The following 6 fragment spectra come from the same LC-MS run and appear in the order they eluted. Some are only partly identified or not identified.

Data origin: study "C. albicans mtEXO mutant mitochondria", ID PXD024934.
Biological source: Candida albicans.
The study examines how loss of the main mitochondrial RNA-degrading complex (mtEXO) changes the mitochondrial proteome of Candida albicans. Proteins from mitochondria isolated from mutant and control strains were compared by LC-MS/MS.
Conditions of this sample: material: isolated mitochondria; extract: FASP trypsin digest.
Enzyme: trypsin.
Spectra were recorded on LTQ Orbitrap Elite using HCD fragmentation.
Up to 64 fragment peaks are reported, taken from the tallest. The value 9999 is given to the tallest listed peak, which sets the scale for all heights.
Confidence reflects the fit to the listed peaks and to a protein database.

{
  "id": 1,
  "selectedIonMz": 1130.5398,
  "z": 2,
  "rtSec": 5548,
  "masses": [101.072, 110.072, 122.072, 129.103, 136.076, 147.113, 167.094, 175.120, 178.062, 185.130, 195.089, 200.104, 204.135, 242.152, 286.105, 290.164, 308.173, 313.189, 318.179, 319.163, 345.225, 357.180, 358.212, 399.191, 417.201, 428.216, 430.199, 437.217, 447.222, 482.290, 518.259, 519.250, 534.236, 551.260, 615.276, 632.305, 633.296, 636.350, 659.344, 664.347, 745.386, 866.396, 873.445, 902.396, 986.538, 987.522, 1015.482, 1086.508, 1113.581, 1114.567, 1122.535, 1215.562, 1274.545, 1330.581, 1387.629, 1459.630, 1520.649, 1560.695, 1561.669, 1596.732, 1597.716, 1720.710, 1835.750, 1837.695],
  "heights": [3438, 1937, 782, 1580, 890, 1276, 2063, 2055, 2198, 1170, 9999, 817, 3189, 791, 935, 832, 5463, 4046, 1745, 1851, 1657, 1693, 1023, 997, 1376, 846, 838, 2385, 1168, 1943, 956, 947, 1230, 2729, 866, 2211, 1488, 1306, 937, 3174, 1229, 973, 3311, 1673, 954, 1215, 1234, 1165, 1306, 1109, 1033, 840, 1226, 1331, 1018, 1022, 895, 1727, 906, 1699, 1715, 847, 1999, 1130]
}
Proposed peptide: GHLENISN(+0.98)NYMIGAINAENGK (probable)
PTMs: deamidation on N8
From protein: Aconitate hydratase, mitochondrial (ACO1, P82611)
Species: Candida albicans
Ions assigned:
- Imm-H, 110.072
- y(1)-H2O, 129.103
- Imm-Y, 136.076
- y(1), 147.113
- a(2), 167.094
- internal AI, 185.130
- b(2), 195.089
- y(2), 204.135
- internal IGA, 242.152
- b(3)-H2O, 290.164
- b(3), 308.173
- y(3), 318.179
- internal LEN, 357.180
- internal INAE, 428.216
- y(4)-NH3, 430.199
- b(4), 437.217
- y(4), 447.222
- y(5), 518.259
- b(5)-NH3, 534.236
- b(5), 551.260
- y(6)-NH3, 615.276
- y(6), 632.305
- a(6), 636.350
- b(6), 664.347
- y(7), 745.386
- b(8), 866.396
- y(9), 873.445
- y(10), 986.538
- b(11), 1274.545
- b(12), 1387.629
- y(15), 1596.732

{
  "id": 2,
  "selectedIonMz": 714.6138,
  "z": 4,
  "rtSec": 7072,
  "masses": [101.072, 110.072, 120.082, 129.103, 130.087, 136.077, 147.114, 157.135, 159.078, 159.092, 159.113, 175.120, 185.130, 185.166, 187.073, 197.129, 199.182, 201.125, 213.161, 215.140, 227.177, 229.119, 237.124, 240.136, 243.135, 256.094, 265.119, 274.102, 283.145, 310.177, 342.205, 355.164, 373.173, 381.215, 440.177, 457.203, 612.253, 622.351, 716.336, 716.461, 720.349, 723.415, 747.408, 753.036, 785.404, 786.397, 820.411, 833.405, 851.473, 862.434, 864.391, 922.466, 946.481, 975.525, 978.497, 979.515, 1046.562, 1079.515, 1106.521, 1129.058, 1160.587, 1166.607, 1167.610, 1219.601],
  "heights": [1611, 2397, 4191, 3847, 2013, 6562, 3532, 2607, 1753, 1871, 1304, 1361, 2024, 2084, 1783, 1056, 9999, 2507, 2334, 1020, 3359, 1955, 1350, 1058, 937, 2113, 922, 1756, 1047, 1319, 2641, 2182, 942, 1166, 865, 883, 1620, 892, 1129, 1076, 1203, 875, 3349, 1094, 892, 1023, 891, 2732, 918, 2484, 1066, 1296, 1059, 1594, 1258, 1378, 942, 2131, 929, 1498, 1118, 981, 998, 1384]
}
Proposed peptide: LLDASVVGQEHYDVATGVQQTLQAYK with a sodium ion in place of a proton (+21.982 Da) (unlocalised) (possible)
Ions assigned:
- Imm-Q, 101.072
- Imm-H, 110.072
- y(1)-H2O, 129.103
- y(1)-NH3, 130.087
- Imm-Y, 136.077
- y(1), 147.114
- a(2), 199.182
- b(2), 227.177
- y(2), 310.177
- b(3), 342.205
- internal DASV, 373.173
- y(3), 381.215
- y(5), 622.351
- b(13)-H2O^2+, 716.336
- y(6), 723.415
- y(20)^3+, 753.036
- y(7), 851.473
- y(16)^2+, 922.466
- y(8), 979.515
- y(19)^2+, 1079.515
- y(20)^2+, 1129.058

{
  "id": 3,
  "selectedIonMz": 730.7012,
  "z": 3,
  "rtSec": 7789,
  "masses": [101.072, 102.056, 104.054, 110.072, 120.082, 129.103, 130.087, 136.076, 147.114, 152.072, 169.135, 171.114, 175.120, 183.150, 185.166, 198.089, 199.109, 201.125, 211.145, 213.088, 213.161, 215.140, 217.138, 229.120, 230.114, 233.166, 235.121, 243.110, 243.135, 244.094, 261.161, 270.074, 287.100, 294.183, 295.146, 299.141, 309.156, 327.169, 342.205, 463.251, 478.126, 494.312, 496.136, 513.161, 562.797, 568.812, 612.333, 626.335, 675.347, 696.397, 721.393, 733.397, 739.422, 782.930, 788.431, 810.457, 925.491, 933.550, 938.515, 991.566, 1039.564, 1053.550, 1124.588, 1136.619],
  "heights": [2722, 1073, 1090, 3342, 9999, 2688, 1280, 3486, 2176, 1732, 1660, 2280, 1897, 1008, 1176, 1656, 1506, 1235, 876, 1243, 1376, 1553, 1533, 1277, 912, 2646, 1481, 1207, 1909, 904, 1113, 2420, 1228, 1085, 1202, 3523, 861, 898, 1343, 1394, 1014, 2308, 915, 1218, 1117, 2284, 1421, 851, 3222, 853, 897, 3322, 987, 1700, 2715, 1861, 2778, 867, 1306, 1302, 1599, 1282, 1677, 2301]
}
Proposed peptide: N(-17.03)GDQDLVLEVAQHLGENTVR (possible) / NGDQ(-17.03)DLVLEVAQHLGENTVR (unlikely)
Same sequence; the site is what is uncertain.
Ions assigned for the leading candidate:
- Imm-Q, 101.072
- Imm-E, 102.056
- Imm-H, 110.072
- y(1), 175.120
- b(3), 270.074
- internal VLE, 342.205
- y(8)^2+, 463.251
- b(5)-NH3, 496.136
- b(5), 513.161
- y(10)^2+, 562.797
- y(11)^2+, 612.333
- y(6), 675.347
- y(13)^2+, 733.397
- y(14)^2+, 782.930
- y(7), 788.431
- y(8), 925.491
- y(9), 1053.550
- y(10), 1124.588

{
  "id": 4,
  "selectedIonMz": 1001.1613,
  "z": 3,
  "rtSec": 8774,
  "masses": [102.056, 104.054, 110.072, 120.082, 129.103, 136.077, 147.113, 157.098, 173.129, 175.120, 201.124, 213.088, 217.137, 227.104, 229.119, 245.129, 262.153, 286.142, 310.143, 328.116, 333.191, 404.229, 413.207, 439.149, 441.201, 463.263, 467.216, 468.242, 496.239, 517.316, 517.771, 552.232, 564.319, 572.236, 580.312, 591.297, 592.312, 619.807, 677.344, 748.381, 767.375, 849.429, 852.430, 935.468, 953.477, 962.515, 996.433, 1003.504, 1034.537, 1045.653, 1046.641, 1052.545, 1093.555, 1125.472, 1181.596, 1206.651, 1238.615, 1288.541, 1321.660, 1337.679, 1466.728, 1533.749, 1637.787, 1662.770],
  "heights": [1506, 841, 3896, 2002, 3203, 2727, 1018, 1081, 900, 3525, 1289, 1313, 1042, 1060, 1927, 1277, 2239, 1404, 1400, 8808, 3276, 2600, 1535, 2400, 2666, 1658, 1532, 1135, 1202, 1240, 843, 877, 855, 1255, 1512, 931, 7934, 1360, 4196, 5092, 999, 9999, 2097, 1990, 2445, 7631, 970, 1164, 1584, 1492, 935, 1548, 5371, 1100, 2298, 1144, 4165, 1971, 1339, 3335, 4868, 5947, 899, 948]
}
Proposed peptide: LSLHEPYTVE(+14.02)GVEPDDLMLTAC(+57.02)LAASR (likely) / LSLHEPYTVEGVE(+14.02)PDDLMLTAC(+57.02)LAASR (unlikely)
Same sequence; the site is what is uncertain.
Ions assigned for the leading candidate:
- Imm-E, 102.056
- Imm-M, 104.054
- Imm-H, 110.072
- internal GV-CO, 129.103
- Imm-Y, 136.077
- internal GV, 157.098
- a(2), 173.129
- y(1), 175.120
- b(2), 201.124
- internal PD, 213.088
- internal EP, 227.104
- internal VE, 229.119
- y(2)-NH3, 245.129
- y(2), 262.153
- internal GVE, 286.142
- internal PDD, 328.116
- y(3), 333.191
- y(4), 404.229
- internal VEPD, 441.201
- y(5), 517.316
- b(5), 580.312
- b(10)^2+, 592.312
- y(6), 677.344
- y(7), 748.381
- y(14)^2+, 767.375
- y(8), 849.429
- y(9), 962.515
- y(10), 1093.555
- y(11), 1206.651
- y(12), 1321.660
- y(14), 1533.749

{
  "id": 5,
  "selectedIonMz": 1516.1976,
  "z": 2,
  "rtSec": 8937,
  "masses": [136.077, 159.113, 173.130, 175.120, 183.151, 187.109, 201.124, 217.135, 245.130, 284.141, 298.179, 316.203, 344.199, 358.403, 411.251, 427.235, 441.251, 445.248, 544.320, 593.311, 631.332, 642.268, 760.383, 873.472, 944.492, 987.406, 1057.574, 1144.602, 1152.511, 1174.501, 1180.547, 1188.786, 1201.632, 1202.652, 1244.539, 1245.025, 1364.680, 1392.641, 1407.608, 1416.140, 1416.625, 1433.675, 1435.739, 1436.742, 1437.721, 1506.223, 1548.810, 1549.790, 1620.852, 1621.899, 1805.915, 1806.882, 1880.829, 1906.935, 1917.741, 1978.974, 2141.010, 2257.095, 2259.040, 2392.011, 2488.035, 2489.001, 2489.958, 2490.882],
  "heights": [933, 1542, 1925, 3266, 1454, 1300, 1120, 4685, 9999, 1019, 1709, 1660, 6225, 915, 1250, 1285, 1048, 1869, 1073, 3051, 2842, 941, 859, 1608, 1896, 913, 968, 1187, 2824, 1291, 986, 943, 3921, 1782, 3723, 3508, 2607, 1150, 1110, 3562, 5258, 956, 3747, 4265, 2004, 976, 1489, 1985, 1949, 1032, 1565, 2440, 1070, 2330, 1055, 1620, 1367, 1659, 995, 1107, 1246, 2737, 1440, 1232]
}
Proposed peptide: TVPFVPISGWNGDNMIEPSTNC(+57.02)PWYK + a sodium ion in place of a proton (+21.982 Da) (site open) (possible)
Ions assigned:
- Imm-Y, 136.077
- a(2), 173.130
- b(2), 201.124
- b(3), 298.179
- internal VPF, 344.199
- b(4)-H2O, 427.235
- internal PFVP, 441.251
- b(4), 445.248
- b(5), 544.320
- y(4), 593.311
- y(9), 1152.511
- y(21)^2+, 1244.539
- y(24)-NH3^2+, 1407.608
- y(24)^2+, 1416.140
- y(11), 1416.625
- y(21), 2488.035

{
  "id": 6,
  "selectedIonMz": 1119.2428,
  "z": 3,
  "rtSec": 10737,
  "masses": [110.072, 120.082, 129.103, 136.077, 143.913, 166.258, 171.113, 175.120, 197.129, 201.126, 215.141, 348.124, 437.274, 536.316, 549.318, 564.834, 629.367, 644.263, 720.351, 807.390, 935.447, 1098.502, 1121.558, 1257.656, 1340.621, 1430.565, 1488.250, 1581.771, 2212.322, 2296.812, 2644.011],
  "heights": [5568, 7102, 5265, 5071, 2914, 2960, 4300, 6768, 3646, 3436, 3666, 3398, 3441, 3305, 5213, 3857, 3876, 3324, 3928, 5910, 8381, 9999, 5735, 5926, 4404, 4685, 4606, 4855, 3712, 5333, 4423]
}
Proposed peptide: VLGVHIIGPNAGEMIAEAGLALEYGASTEDISR via the M+2 peak (likely) / VLGVHIIGPN(+0.98)AGEMIAEAGLALEYGASTEDISR via the M+1 peak (unlikely)
The 1 Da shift has two readings: isotope or deamidation.
From protein: Dihydrolipoyl dehydrogenase (LPD1, Q59RQ6)
Species: Candida albicans
Ions assigned for the leading candidate:
- Imm-H, 110.072
- Imm-Y, 136.077
- internal LG, 171.113
- y(1), 175.120
- b(11)^2+, 536.316
- b(12)^2+, 564.834
- y(6), 720.351
- y(7), 807.390
- y(9), 935.447
- y(10), 1098.502
- y(12), 1340.621
- y(15), 1581.771